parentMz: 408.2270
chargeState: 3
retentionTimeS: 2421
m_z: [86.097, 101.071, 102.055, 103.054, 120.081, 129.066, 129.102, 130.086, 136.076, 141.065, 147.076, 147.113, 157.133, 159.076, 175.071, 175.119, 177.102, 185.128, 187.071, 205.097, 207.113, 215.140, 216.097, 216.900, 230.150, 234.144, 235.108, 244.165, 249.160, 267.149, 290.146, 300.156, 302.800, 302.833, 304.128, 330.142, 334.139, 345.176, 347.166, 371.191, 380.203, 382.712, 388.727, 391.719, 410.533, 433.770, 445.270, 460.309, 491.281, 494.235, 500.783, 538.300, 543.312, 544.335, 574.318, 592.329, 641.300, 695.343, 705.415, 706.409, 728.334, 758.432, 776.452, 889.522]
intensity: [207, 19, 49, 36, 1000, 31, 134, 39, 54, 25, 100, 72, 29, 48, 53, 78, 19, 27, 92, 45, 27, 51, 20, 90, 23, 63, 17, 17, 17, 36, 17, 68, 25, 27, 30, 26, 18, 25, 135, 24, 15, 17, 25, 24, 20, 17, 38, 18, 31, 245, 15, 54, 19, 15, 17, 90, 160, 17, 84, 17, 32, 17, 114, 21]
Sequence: FGELALTKESK
Probability: 99%
Modified residues: none
Matched intensity: 62%
From protein: Trifunctional enzyme subunit alpha, mitochondrial (Hadha, Q8BMS1)
Location: 327-337
Species: Mus musculus
Order not fixed by the main ion series: K8-E9
Fragment assignments:
mz,ion
86.097,immonium L/I
102.055,immonium E
120.081,immonium F
129.102,y1-H2O
130.086,y1-NH3
147.113,y1
157.133,int. LA-CO
159.076,int. GE-CO
177.102,a2
185.128,int. LA
187.071,int. GE
205.097,b2
215.140,int. LT
230.150,int. TK
234.144,y2
300.156,int. GEL
334.139,b3
345.176,y3-H2O
371.191,int. GELA
388.727,y7(2+)
445.270,y8(2+)
491.281,y4
500.783,y9-H2O(2+)
538.300,y10(2+)
574.318,y5-H2O
592.329,y5
705.415,y6
758.432,y7-H2O
776.452,y7

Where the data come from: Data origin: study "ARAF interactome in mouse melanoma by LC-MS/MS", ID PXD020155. Organism(s): Mus musculus. Protease for the digest: trypsin. These are HCD spectra acquired on Q Exactive HF-X.